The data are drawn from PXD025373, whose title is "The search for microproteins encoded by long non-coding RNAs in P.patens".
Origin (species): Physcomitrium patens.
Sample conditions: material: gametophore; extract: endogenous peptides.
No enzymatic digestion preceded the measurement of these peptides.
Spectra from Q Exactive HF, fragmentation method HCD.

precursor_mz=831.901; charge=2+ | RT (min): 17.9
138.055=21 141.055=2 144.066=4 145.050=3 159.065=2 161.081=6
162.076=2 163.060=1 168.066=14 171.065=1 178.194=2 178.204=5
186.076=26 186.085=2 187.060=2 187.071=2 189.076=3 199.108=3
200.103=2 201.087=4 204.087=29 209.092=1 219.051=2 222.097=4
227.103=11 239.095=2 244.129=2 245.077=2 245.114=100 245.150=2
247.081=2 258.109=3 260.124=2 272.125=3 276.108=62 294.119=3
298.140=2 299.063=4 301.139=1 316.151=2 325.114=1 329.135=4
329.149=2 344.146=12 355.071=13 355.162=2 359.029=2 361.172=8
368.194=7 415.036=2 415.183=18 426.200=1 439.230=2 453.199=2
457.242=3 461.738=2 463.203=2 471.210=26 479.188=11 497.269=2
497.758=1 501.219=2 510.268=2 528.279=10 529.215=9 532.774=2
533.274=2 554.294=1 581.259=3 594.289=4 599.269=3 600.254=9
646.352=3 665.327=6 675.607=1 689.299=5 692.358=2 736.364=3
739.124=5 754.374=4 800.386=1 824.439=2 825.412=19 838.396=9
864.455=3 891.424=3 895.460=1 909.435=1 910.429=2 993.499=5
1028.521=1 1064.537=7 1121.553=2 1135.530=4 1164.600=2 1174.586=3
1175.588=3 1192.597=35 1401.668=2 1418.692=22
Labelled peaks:
  245.114 y2
  471.210 y4
  599.269 y5
  838.396 y8
  909.435 y9
  1135.530 y11
  187.071 b2
  258.109 b3
  329.149 b4
  457.242 b5
  528.279 b6
  754.374 b8
  825.412 b9
  461.738 b10++
  993.499 b11
  1064.537 b12
  532.774 b12++
  1192.597 b13
  1418.692 b15
  227.103 y2-H2O
  453.199 y4-H2O
  581.259 y5-H2O
  891.424 y9-H2O
  439.230 b5-H2O
  510.268 b6-H2O
  736.364 b8-H2O
  1174.586 b13-H2O
  1401.668 b15-NH3
  1164.600 a13
  200.103 AQ internal
  201.087 EA internal
  298.140 APE internal
  355.162 QPE internal
  368.194 PAAQ internal
  426.200 AQPE internal
  594.289 PAAQPE internal
  533.274 b12++ 13C
  1175.588 b13-H2O 13C
Candidate: ADAAKAPEAPAAQPEPE [0.99]
Modified residues: none
Share of listed intensity explained: 47%
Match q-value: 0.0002
From protein: Clathrin light chain (LOC112284605, A0A2K1KB66)
Residues: 338-354
Measured neutral mass: 1661.787 Da
Stretches of unproven order: A1-D2, P7-E8, P14-E15, P16-E17